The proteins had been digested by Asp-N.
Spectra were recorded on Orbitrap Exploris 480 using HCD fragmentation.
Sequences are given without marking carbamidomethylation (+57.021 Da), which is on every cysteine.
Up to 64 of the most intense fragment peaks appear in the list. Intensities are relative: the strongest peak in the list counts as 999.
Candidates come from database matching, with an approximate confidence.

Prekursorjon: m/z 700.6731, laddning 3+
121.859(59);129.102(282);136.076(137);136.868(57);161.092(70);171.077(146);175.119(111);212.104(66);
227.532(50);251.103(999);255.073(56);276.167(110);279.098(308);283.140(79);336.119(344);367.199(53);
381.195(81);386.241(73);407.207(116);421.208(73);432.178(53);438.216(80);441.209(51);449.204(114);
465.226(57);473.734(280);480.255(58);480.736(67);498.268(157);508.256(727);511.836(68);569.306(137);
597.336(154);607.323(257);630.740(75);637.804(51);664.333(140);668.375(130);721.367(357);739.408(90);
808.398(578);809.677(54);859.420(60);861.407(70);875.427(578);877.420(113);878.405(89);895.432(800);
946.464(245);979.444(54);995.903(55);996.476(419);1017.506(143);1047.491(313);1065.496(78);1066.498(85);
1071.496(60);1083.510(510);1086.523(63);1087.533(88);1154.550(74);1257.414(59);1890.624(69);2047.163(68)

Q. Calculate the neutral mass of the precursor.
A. First m/z − 1.00728, then × 3: 2098.997 Da.

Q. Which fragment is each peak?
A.
175.12 y1
276.17 y2
407.21 y3
508.26 y4
607.32 y5
721.37 y6
808.40 y7
895.43 y8
996.48 y9
1083.51 y10
1154.55 y11
279.10 b2
336.12 b3
449.20 b4
664.33 b6
381.20 b7^2
875.43 b8
438.22 b8^2
946.46 b9
473.73 b9^2
1017.51 b10
877.42 y8-H2O
878.41 y8-NH3
979.44 y9-NH3
1065.50 y10-H2O
465.23 b9-NH3^2
1086.52 b11-H2O
637.80 b13-H2O^2
251.10 a2
421.21 a4
212.10 PN internal
283.14 PNA internal
386.24 GIKS internal
441.21 PNAAS internal
136.08 imm. Y
1066.50 y10-H2O M+1

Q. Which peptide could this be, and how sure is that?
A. DYGIKSPNAASTSSNVTMTR, high, 99%

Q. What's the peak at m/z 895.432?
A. Peak at m/z 895.432, assigned y8: the last 8 residues (SSNVTMTR), charge 1+.

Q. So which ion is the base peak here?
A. The peak at m/z 251.103 belongs to a2, i.e. the first 2 residues (DY), charge 1+, minus CO.